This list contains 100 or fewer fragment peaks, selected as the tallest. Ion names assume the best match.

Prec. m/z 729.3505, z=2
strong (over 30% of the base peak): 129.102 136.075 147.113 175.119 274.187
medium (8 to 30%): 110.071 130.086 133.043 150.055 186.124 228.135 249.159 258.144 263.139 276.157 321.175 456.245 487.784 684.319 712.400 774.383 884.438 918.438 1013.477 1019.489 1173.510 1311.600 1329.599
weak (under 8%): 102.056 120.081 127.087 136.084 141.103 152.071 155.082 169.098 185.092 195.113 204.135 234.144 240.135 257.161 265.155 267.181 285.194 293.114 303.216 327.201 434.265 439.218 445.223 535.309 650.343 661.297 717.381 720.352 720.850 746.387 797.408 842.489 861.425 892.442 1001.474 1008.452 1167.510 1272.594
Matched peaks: y1 +K at 147.113, y2 +E at 276.157, y3 +Y at 439.218, y6 +SGT at 684.319, y7 +I at 797.408, y8 +S at 884.438, y9 +E at 1013.477, y10 +C(cam) at 1173.510, y11 +V at 1272.594, y12 +G at 1329.599, b2 +KG at 186.124, b3 +V at 285.194, b4 +C(cam) at 445.223, b6 +ES at 661.297, b7 +I at 774.383, b8 +S at 861.425, b9 +G at 918.438, b10 +T at 1019.489, b12 +YE at 1311.600, y1-18 at 129.102, y1-17 at 130.086, y2-18 at 258.144, b2-17 at 169.098, b3-18 at 267.181, b10-18 at 1001.474, a7 at 746.387, precursor-18(2+) at 720.352, precursor-17(2+) at 720.850, int(YE) at 293.114, imm. E at 102.056, imm. C(cam) at 133.043, imm. Y at 136.075
Match: KGVC(cam)ESISGTYEK [high, 99%]
Mods: carbamidomethylation on C4 | Formula: C61H100N16O23S | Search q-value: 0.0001

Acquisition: The enzyme used for digestion was trypsin.